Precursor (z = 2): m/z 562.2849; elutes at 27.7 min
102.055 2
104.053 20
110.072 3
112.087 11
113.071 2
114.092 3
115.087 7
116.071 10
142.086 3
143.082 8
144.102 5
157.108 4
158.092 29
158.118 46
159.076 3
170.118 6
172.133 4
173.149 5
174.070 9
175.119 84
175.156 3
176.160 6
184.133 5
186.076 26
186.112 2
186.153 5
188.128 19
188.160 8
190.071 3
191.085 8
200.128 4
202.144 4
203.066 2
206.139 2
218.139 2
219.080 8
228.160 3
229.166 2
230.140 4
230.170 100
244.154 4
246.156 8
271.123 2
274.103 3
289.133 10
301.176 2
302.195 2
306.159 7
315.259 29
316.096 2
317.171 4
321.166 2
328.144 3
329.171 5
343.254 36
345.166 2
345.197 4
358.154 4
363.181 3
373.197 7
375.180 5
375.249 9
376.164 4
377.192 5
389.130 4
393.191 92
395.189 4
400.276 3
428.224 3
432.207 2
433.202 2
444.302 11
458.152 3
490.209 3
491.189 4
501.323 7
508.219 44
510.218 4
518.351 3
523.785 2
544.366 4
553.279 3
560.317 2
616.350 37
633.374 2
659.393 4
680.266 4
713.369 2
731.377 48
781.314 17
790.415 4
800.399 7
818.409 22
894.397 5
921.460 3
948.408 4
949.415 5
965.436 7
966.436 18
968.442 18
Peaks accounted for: y1 +R = 175.119; y2 +M = 306.159; y3 +S = 393.191; y4 +D = 508.219; y6 +GD = 680.266; y7 +T = 781.314; b1 +(+229.16)-I = 343.254; b2 +T = 444.302; b3 +G = 501.323; b4 +D = 616.350; b5 +D = 731.377; b6 +S = 818.409; y1-H2O = 157.108; y1-NH3 = 158.092; y2-NH3 = 289.133; y3-H2O = 375.180; y3-NH3 = 376.164; y4-H2O = 490.209; y4-NH3 = 491.189; b5-H2O = 713.369; b6-H2O = 800.399; a1 = 315.259; a6 = 790.415; precursor-H2O(2+) = 553.279; int(TG) = 159.076; int(SM-CO) = 191.085; int(DS) = 203.066; int(SM) = 219.080; int(TGD) = 274.103; int(TGDD) = 389.130; imm M = 104.053; imm R-NH3 = 112.087; tag ion = 230.170
Candidate peptides:
1. (+229.16)-ITGDDSMR	99%
Modified residues: a TMT 6/10/11-plex tag on the N-terminus
Formula: C42[13C]4H79N12[15N]O17S
Matched intensity: 64%
Cleavages seen: 7 of 7
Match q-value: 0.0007
Protein's organism: Mus musculus
Order not shown by the fragments: none

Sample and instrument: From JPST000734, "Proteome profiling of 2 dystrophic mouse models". Sample origin: Mus musculus. Conditions of this sample: strain: C57BL/6 background; material: tibialis anterior muscle; health: mixed: healthy and Duchenne muscular dystrophy models; time: 16 weeks of age; multiplexed genotypes: wild type, mdx, mdx52 (3 mice each); fraction: IEF fraction 20. Digestion of the proteins employed trypsin. Instrument = Q Exactive; fragmentation = HCD.